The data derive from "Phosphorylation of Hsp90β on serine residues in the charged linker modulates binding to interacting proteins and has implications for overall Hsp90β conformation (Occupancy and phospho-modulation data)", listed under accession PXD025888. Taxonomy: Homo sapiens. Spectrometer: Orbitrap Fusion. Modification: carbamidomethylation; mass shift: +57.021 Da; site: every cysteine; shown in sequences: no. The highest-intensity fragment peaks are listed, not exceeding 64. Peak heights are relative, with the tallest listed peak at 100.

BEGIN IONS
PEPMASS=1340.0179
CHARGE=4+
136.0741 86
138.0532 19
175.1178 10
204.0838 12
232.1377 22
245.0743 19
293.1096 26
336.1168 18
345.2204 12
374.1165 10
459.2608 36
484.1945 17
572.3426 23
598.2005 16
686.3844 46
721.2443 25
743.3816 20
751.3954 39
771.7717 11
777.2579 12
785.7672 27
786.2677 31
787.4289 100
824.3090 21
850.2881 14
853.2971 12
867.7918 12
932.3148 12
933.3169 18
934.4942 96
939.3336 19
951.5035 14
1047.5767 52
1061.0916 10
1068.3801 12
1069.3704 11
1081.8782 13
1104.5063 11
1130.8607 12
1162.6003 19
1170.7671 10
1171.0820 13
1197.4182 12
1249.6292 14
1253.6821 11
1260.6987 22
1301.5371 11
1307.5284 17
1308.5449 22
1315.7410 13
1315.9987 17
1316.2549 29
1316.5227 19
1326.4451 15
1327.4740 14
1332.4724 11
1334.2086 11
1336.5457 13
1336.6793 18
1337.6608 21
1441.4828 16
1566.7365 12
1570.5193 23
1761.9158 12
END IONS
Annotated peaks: no assignments
Candidates: unknown